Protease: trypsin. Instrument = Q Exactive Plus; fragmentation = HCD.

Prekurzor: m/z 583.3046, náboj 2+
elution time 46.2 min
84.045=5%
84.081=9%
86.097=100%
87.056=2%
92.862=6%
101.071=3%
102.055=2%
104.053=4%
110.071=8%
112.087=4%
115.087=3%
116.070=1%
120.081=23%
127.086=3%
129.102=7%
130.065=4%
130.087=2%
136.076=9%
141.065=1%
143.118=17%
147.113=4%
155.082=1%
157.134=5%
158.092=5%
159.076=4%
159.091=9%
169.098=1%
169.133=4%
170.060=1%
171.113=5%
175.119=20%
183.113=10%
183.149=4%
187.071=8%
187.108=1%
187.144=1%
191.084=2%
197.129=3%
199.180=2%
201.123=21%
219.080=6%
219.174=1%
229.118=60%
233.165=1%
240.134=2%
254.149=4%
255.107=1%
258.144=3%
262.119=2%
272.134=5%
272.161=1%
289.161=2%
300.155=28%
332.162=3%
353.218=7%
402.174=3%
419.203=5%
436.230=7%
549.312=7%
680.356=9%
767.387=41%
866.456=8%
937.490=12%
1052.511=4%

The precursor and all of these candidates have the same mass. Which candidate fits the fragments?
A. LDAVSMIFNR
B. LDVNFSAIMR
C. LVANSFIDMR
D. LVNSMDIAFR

A, sequence LDAVSMIFNR. Compare the matched b and y ions: 11 for A, 5 for B, 2 for C and 2 for D.

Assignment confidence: confident, 99%
Peak annotations:
y1 175.119
y2 289.161
y3 436.230
y4 549.312
y5 680.356
y6 767.387
y7 866.456
y8 937.490
y9 1052.511
b2 229.118
b3 300.155
y1-NH3 158.092
y2-NH3 272.134
y3-NH3 419.203
a2 201.123
a3 272.161
int AV-CO 143.118
int DA-CO 159.076
int VS-H2O 169.098
int AV 171.113
int DA 187.071
int VS 187.108
int SM-CO 191.084
int SM 219.080
int AVS-H2O 240.134
int AVS 258.144
int FN 262.119
int SMI 332.162
imm L/I 86.097
imm N 87.056
imm M 104.053
imm R-NH3 112.087
imm F 120.081